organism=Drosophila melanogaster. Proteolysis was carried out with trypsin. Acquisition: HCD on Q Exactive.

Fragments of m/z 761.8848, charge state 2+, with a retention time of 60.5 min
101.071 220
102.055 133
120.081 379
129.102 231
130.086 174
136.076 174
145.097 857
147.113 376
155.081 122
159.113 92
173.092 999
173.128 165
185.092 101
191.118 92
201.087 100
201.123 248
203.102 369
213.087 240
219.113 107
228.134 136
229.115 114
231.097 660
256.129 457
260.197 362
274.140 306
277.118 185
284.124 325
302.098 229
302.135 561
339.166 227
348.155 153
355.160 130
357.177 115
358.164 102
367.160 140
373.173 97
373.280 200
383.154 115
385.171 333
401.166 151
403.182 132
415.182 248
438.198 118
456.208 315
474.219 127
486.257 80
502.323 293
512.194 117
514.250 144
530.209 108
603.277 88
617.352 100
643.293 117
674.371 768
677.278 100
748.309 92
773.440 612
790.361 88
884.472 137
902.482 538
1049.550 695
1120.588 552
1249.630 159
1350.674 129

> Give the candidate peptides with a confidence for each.
1) TATEAFEVGDEIIK [99%]

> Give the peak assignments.
147.113 y1, 260.197 y2, 373.280 y3, 502.323 y4, 617.352 y5, 674.371 y6, 773.440 y7, 902.482 y8, 1049.550 y9, 1120.588 y10, 1249.630 y11, 1350.674 y12, 173.092 b2, 274.140 b3, 403.182 b4, 474.219 b5, 129.102 y1-18, 130.086 y1-17, 884.472 y8-18, 155.081 b2-18, 256.129 b3-18, 385.171 b4-18, 456.208 b5-18, 603.277 b6-18, 145.097 a2, 191.118 internal AF-28, 201.087 internal EA, 203.102 internal TE-28, 213.087 internal TE-18, 219.113 internal AF, 231.097 internal TE, 277.118 internal FE, 284.124 internal ATE-18, 302.098 internal GDE, 302.135 internal ATE, 348.155 internal EAF, 373.173 internal ATEA, 401.166 internal EVGD, 415.182 internal GDEI, 102.055 Imm-E, 120.081 Imm-F

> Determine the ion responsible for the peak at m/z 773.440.
The ion at m/z 773.440 is y7, corresponding to the last 7 residues (VGDEIIK), charge 1+.

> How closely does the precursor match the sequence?
The error is -0.8 ppm, given a calculated m/z of 761.8854.